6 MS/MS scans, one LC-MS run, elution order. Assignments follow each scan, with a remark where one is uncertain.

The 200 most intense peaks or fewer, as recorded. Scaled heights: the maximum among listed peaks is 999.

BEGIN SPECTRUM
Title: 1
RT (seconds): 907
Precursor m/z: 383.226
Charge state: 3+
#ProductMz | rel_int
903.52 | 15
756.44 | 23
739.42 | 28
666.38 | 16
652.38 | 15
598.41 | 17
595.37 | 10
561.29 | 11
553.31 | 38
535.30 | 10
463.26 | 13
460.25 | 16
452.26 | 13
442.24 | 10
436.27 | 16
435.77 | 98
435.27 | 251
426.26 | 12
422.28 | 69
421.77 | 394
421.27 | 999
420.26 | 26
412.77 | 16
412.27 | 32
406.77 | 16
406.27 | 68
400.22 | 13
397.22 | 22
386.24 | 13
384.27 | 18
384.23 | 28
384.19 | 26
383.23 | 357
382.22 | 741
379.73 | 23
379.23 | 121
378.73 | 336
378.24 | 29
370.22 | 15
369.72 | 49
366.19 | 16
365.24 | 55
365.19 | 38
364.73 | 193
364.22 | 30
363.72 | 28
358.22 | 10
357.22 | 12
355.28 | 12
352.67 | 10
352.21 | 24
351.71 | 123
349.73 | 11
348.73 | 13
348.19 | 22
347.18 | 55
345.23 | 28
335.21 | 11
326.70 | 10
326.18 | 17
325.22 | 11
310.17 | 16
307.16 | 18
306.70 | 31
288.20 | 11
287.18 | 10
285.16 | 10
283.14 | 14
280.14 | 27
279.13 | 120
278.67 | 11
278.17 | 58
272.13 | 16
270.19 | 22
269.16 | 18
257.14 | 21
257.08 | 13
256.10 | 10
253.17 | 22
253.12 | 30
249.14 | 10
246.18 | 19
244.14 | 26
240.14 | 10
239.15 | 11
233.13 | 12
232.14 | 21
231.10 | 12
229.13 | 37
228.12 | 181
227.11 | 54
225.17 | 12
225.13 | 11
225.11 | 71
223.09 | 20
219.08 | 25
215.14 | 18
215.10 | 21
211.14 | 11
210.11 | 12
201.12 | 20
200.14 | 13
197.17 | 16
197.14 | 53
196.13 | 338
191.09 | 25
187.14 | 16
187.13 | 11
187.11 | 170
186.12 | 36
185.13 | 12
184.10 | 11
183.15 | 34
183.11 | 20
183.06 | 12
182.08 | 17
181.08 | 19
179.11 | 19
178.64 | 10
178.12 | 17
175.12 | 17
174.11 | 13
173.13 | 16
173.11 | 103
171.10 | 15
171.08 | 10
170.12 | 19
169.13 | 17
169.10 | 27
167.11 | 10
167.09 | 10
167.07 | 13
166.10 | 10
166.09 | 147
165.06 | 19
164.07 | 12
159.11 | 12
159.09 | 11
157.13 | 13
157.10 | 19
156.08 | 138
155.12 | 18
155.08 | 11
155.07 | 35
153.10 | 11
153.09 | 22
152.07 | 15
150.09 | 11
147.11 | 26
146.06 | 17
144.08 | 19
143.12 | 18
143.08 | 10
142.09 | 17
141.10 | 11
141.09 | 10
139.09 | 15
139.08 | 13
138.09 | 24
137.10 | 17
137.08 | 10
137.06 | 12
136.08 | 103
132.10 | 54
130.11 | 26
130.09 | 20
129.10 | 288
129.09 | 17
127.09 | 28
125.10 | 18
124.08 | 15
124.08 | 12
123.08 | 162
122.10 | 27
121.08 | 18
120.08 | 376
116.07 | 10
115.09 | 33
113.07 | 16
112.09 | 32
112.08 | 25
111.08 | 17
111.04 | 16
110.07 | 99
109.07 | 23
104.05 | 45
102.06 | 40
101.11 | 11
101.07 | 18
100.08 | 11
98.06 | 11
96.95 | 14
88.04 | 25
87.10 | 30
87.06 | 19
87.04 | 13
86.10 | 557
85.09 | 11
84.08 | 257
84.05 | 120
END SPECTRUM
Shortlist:
#1 SRVIRGSLPY (very likely)
Assignments: immonium L/I = 86.10 | immonium L/I isotope = 87.10 | immonium R-NH3 = 112.09 | immonium Y = 136.08 | immonium Y isotope = 137.08 | y1-H2O = 164.07 | y1 = 182.08 | b2-NH3 = 227.11 | b2 = 244.14 | y2 = 279.13 | y2 isotope = 280.14 | b5++ = 306.70 | b3-NH3 = 326.18 | b6-NH3++ = 326.70 | b6++ = 335.21 | b7-H2O++ = 369.72 | b7-NH3++ = 370.22 | b7++ = 378.73 | b7++ isotope = 379.23 | b7++ 2nd isotope = 379.73 | prec+++ = 383.23 | b8-H2O++ = 426.26 | b8++ = 435.27 | b8++ isotope = 435.77 | b8++ 2nd isotope = 436.27 | b5-NH3 = 595.37 | b6-NH3 = 652.38 | b7-NH3 = 739.42 | b7 = 756.44

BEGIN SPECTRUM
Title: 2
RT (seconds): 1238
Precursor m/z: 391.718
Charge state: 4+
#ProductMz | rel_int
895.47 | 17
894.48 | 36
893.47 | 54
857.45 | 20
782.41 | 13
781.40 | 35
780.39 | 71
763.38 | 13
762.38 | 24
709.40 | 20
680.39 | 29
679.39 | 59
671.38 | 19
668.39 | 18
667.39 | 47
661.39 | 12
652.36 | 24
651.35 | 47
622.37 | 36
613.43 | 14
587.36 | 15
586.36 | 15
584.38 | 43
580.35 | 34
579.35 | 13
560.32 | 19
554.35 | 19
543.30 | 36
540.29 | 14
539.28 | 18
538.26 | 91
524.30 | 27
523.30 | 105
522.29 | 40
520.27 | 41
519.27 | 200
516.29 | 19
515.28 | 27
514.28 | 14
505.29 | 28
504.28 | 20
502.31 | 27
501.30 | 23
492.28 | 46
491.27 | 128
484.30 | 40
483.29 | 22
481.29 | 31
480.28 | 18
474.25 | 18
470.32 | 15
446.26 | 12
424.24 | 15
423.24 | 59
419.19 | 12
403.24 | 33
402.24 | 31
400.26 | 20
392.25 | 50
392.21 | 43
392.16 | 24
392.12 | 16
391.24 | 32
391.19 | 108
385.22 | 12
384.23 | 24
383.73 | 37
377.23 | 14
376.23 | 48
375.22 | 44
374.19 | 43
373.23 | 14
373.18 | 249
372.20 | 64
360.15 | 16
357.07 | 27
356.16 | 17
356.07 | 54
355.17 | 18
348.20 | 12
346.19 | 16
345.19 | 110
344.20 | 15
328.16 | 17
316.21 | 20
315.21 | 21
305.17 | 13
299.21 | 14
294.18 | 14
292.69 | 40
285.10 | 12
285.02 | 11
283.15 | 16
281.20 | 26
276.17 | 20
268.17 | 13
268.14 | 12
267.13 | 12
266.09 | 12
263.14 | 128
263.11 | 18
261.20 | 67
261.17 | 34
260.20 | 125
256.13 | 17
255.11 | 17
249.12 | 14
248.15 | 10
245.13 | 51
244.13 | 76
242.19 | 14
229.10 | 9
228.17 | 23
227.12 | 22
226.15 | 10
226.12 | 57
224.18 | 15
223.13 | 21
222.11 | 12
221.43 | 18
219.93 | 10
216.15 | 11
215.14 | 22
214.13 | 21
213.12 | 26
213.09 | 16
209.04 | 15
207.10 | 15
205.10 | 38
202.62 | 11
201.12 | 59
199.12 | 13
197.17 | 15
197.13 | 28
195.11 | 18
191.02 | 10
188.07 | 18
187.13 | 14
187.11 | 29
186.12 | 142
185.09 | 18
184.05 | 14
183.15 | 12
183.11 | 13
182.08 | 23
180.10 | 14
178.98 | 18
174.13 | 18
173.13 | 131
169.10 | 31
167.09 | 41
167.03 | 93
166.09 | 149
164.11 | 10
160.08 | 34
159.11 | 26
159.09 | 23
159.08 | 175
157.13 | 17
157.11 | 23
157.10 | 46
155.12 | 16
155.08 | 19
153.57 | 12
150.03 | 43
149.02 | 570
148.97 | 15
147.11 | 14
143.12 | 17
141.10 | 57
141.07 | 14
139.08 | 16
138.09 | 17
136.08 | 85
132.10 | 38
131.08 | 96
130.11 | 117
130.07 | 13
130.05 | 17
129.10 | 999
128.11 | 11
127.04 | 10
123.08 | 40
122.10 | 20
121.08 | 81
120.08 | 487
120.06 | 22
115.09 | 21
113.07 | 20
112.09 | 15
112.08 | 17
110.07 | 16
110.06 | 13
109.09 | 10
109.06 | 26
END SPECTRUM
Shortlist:
#1 RSEIGKIELDRTF (near certain)
Assignments: immonium R-NH3 = 112.09 | immonium F = 120.08 | immonium F isotope = 121.08 | y1 = 166.09 | y1 isotope = 167.09 | a2 = 216.15 | y2-H2O = 249.12 | y2 = 267.13 | internal-IGK = 299.21 | a3 = 345.19 | a3 isotope = 346.19 | b3-H2O = 355.17 | b3-NH3 = 356.16 | b3 = 373.18 | b7-H2O++ = 383.73 | b7-NH3++ = 384.23 | internal-LDR = 385.22 | y3 = 423.24 | y3 isotope = 424.24 | b9-NH3++ = 505.29 | y4 = 538.26 | y5 = 651.35 | y5 isotope = 652.36 | b6 = 671.38 | y6-H2O = 762.38 | y6-H2O isotope = 763.38 | y6 = 780.39 | y7 = 893.47 | y7 isotope = 894.48 | y7 2nd isotope = 895.47

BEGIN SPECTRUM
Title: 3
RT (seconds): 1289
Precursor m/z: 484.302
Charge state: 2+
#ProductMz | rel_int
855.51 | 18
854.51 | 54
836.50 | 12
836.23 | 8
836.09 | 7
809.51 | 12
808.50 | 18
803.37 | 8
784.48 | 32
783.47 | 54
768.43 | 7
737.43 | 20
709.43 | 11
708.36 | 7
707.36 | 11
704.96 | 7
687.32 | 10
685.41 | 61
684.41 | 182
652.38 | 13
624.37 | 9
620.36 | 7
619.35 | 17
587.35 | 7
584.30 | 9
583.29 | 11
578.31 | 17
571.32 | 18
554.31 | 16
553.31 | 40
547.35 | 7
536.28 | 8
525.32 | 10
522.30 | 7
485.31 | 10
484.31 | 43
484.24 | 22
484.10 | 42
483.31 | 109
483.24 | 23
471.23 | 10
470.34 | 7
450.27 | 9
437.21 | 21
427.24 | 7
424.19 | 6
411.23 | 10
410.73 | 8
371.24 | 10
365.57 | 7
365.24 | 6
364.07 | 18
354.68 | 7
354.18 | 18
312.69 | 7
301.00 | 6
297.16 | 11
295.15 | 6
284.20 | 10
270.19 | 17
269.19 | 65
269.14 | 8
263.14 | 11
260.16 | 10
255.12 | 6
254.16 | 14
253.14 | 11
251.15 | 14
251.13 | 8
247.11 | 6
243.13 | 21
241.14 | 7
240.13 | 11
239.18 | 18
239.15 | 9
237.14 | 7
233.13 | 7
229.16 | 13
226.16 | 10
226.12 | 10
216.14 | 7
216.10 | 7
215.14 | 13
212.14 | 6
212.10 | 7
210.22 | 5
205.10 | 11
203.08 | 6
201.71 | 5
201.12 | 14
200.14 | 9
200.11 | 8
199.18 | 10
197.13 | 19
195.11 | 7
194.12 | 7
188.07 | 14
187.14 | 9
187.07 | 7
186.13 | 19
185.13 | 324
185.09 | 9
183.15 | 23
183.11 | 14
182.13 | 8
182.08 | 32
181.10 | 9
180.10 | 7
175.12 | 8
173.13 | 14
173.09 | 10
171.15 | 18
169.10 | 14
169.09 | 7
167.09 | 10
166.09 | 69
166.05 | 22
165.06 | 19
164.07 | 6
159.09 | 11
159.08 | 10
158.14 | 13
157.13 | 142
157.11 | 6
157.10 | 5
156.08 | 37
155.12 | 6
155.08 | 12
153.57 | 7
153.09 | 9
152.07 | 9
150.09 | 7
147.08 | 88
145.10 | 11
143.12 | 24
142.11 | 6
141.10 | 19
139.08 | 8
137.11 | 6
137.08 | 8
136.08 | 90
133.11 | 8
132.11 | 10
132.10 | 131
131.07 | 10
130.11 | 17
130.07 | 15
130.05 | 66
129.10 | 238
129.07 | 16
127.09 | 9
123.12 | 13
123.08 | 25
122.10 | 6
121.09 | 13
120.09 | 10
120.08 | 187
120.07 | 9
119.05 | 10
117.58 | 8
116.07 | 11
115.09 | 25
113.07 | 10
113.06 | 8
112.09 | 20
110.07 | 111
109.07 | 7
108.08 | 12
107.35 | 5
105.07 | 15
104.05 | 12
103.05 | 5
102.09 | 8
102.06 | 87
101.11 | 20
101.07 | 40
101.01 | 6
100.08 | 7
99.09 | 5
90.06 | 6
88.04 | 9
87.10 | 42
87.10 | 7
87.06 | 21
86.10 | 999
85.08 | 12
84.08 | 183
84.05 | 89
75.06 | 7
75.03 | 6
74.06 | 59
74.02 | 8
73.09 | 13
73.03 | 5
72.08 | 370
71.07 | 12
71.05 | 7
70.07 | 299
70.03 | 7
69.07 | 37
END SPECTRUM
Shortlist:
#1 IAVPREAVL (likely)
Assignments: immonium P = 70.07 | immonium P isotope = 71.07 | immonium V = 72.08 | immonium V isotope = 73.09 | immonium E-H2O = 84.05 | immonium L/I = 86.10 | immonium L/I isotope = 87.10 | immonium E = 102.06 | immonium R-NH3 = 112.09 | y1 = 132.10 | y1 isotope = 133.11 | a2 = 157.13 | a2 isotope = 158.14 | b2 = 185.13 | b2 isotope = 186.13 | internal-VP = 197.13 | internal-PR = 254.16 | b3 = 284.20 | internal-PREAV = 553.31 | internal-PREAV isotope = 554.31 | y5 = 587.35 | y6 = 684.41 | y6 isotope = 685.41 | a7 = 709.43 | b7 = 737.43 | y7 = 783.47 | y7 isotope = 784.48 | a8 = 808.50 | a8 isotope = 809.51 | b8 = 836.50 | y8 = 854.51 | y8 isotope = 855.51

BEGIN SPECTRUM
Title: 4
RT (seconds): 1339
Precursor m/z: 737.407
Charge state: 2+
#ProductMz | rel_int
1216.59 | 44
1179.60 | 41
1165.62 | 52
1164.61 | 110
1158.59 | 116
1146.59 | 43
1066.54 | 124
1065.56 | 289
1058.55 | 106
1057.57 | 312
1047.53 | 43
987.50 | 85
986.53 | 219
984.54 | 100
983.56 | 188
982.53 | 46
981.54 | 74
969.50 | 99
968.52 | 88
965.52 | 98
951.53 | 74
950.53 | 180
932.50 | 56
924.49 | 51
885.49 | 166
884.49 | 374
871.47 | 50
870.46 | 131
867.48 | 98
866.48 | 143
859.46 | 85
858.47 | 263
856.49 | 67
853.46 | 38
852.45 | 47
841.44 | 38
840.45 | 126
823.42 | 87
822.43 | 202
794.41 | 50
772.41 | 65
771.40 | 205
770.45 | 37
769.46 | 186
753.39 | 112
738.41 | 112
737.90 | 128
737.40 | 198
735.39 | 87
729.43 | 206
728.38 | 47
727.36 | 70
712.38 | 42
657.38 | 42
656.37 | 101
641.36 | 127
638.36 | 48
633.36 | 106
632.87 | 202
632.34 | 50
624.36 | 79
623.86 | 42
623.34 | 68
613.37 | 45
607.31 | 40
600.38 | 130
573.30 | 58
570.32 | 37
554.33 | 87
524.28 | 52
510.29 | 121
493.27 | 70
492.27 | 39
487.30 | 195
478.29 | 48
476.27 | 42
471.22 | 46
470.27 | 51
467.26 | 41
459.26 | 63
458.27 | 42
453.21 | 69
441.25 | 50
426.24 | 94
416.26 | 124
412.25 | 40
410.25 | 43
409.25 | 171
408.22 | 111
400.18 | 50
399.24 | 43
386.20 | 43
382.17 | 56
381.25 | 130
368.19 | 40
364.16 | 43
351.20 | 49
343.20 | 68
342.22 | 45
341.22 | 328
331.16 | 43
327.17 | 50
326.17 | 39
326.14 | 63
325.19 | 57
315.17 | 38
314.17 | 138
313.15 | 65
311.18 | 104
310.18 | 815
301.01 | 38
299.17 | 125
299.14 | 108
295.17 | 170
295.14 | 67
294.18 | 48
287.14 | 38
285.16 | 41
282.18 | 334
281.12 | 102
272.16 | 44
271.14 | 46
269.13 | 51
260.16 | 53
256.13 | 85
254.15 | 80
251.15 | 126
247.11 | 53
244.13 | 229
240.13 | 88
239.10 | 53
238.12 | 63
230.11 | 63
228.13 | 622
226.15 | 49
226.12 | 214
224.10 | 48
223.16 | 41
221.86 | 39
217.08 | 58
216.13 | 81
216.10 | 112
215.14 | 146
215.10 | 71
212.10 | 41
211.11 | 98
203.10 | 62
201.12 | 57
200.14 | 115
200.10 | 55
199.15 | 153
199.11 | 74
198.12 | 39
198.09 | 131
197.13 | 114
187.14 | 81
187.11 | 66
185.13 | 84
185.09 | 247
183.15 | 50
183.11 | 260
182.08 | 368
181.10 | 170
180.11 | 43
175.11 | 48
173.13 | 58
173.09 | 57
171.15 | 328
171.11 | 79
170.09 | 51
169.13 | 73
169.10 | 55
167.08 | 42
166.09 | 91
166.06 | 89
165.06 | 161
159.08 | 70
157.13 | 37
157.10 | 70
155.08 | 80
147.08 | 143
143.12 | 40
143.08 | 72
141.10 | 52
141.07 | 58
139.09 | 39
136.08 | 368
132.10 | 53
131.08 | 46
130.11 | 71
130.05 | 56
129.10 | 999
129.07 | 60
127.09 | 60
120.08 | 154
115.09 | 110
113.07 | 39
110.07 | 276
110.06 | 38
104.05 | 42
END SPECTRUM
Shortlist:
#1 (pyro)-QVVVDKSKGGPTLY (near certain)
Assignments: immonium Y = 136.08 | y1 = 182.08 | a2 = 183.11 | b2 = 211.11 | internal-GGP = 212.10 | internal-GPT-H2O = 238.12 | internal-GPT = 256.13 | a3 = 282.18 | y2 = 295.17 | b3 = 310.18 | b3 isotope = 311.18 | internal-GGPT = 313.15 | internal-VVD = 314.17 | internal-VDK = 343.20 | a4 = 381.25 | b4 = 409.25 | b4 isotope = 410.25 | internal-DKSK = 459.26 | y9-NH3++ = 467.26 | y4 = 493.27 | b5 = 524.28 | y6 = 607.31 | y12-H2O++ = 623.34 | b13-NH3++ = 638.36 | prec++ = 737.40 | y8 = 822.43 | y9 = 950.53 | y9 isotope = 951.53 | b10 = 981.54 | y10 = 1065.56

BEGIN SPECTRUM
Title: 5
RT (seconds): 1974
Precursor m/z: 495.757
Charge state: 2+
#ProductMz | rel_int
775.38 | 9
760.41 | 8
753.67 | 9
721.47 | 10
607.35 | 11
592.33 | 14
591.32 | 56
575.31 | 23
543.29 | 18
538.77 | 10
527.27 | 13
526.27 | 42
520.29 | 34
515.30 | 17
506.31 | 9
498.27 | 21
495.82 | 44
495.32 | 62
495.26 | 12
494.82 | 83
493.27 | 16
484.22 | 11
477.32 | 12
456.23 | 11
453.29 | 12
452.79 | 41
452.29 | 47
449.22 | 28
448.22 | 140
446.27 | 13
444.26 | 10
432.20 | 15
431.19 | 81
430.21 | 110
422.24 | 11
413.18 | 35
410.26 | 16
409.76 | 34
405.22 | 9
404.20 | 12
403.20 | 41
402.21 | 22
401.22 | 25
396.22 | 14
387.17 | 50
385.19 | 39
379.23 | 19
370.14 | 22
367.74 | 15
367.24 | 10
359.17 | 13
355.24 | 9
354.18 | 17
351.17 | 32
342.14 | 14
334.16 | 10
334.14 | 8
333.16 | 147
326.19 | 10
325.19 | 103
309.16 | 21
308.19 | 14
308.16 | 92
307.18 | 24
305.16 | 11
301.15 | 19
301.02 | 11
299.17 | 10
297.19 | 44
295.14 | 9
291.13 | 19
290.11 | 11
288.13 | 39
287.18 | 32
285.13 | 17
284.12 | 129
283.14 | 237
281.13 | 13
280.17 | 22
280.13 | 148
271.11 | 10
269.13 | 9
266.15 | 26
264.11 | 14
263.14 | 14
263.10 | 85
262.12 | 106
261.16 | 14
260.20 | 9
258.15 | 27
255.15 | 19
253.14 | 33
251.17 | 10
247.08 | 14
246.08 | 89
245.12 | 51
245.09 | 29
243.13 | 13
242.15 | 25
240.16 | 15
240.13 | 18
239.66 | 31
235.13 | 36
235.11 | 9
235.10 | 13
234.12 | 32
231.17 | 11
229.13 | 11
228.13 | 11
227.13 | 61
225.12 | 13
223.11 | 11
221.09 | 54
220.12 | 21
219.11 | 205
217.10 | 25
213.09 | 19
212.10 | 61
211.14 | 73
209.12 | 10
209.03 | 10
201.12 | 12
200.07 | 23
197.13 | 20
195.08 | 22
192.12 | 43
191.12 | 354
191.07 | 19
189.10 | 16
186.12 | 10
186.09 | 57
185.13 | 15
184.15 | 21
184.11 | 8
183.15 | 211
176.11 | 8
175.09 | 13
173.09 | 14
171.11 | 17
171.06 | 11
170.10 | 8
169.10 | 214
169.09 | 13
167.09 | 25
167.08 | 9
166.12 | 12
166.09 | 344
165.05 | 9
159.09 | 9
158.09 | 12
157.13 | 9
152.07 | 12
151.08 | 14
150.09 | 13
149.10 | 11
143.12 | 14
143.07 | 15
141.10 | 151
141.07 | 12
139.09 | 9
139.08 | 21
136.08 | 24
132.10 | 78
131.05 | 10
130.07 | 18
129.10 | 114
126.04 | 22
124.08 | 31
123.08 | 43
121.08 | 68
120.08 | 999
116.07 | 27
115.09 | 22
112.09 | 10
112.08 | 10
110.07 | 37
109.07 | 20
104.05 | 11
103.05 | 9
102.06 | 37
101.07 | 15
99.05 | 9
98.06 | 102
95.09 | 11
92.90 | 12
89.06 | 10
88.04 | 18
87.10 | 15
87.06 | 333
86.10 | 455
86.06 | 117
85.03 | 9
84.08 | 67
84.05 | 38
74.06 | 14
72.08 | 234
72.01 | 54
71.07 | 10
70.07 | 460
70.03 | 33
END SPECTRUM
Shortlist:
#1 AFNPIPANF (near certain)
Assignments: immonium P = 70.07 | immonium P isotope = 71.07 | immonium L/I = 86.10 | immonium N = 87.06 | immonium L/I isotope = 87.10 | immonium F = 120.08 | immonium F isotope = 121.08 | internal-PA-CO = 141.10 | internal-AN-CO = 158.09 | y1 = 166.09 | y1 isotope = 167.09 | internal-PA = 169.10 | internal-PA isotope = 170.10 | internal-PI-CO = 183.15 | internal-NP-CO = 184.11 | internal-PI-CO isotope = 184.15 | internal-AN = 186.09 | a2 = 191.12 | a2 isotope = 192.12 | internal-PI = 211.14 | internal-NP = 212.10 | b2 = 219.11 | b2 isotope = 220.12 | y2-H2O = 262.12 | y2-NH3 = 263.10 | y2-NH3 isotope = 264.11 | y2 = 280.13 | y2 isotope = 281.13 | internal-PAN = 283.14 | a3 = 305.16 | internal-PIP = 308.19 | internal-NPI = 325.19 | internal-NPI isotope = 326.19 | b3 = 333.16 | y3-NH3 = 334.14 | b3 isotope = 334.16 | y3 = 351.17 | internal-FNP = 359.17 | internal-PIPA = 379.23 | internal-IPAN = 396.22 | a4 = 402.21 | b4-NH3 = 413.18 | internal-NPIP = 422.24 | b4 = 430.21 | y4-NH3 = 431.19 | y4-NH3 isotope = 432.20 | y4 = 448.22 | y4 isotope = 449.22 | internal-PIPAN = 493.27 | a5 = 515.30 | b5-NH3 = 526.27 | b5-NH3 isotope = 527.27 | b5 = 543.29

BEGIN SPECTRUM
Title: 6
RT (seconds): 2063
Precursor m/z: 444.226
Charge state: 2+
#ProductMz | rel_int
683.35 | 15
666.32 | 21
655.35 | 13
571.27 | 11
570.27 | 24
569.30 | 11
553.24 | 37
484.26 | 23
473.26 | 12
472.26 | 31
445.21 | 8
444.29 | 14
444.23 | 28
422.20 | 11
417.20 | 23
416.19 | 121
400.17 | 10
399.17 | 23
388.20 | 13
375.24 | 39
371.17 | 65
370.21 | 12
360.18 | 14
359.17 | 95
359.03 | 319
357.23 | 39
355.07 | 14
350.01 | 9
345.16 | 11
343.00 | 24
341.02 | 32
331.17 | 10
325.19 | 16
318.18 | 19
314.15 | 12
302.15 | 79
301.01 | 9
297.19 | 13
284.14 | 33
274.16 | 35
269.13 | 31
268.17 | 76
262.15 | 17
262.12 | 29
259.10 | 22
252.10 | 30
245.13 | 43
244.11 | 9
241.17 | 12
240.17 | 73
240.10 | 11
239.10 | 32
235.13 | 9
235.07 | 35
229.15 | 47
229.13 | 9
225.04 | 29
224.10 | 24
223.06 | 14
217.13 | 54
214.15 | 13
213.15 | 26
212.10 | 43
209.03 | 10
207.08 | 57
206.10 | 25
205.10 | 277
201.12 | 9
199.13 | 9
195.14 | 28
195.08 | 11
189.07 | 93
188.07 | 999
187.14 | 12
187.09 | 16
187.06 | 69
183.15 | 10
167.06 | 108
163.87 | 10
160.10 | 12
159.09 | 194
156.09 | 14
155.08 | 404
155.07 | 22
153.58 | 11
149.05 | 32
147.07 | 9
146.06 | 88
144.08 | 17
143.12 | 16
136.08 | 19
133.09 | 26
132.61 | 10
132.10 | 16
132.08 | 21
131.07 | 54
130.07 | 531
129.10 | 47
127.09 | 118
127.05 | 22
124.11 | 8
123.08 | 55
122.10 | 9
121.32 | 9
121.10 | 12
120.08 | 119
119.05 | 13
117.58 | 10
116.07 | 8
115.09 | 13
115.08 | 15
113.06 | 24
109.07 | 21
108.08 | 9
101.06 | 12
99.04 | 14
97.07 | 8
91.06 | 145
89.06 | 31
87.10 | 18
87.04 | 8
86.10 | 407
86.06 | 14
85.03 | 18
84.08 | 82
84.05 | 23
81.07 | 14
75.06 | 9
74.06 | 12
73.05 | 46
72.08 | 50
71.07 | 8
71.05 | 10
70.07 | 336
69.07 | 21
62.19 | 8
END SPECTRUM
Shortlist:
#1 GPFNPGIW (likely)
Assignments: immonium P = 70.07 | immonium P isotope = 71.07 | immonium L/I = 86.10 | immonium L/I isotope = 87.10 | immonium F = 120.08 | a2 = 127.09 | b2 = 155.08 | b2 isotope = 156.09 | immonium W = 159.09 | immonium W isotope = 160.10 | y1-H2O = 187.09 | y1 = 205.10 | y1 isotope = 206.10 | internal-PGI = 268.17 | internal-NPG = 269.13 | a3 = 274.16 | b3-H2O = 284.14 | b3 = 302.15 | y2 = 318.18 | internal-PFN = 359.17 | internal-PFN isotope = 360.18 | b4-NH3 = 399.17 | b4 = 416.19 | b4 isotope = 417.20 | y4 = 472.26 | y4 isotope = 473.26 | b6-NH3 = 553.24 | b6 = 570.27 | a7 = 655.35 | b7-NH3 = 666.32 | b7 = 683.35

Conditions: Species of origin: Nitrospira moscoviensis. Recorded for this sample: strain: M-1; genome: NZ_CP011801.1; material: cells; medium: NOB mineral salts medium with nitrite; setting: membrane bioreactor, steady state; extract: membrane protein fraction (DDM solubilised). Protease for the digest: chymotrypsin. The mass spectrometer used for acquisition was Q Exactive.